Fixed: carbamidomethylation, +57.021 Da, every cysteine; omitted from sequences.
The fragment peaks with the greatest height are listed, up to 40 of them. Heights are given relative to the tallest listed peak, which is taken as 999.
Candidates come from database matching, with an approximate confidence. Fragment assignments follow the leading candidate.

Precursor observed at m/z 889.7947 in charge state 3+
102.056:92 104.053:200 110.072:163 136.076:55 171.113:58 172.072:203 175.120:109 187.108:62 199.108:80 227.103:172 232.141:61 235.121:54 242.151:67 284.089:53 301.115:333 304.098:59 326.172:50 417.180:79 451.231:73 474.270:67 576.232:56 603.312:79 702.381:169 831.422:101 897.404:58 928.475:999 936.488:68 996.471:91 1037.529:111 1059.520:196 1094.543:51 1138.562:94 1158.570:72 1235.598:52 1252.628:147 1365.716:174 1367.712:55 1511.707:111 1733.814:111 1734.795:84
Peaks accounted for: 175.12 -> y1 +R | 936.49 -> y8 | 1094.54 -> y10 +TG | 242.15 -> b2 +LQ | 831.42 -> b8-NH3 | 136.08 -> Y immonium
Likeliest peptide: LQAISYTAQTNPATLTGDDLAFVTR (toss-up)
Measured neutral mass: 2666.362 Da
Probable second peptide in the scan: LGMDVVLAHPEGYEVMPEVEEVAR (3+), giving 171.11 -> b2 | 417.18 -> b4 | 474.27 -> y4 | 603.31 -> y5 | 702.38 -> y6 | 928.48 -> y8 | 1059.52 -> y9 | 1733.81 -> y15

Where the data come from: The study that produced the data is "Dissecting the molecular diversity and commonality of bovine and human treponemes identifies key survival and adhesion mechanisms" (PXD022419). Sample conditions: material: cell pellet. Digested with trypsin. Measured on Q Exactive.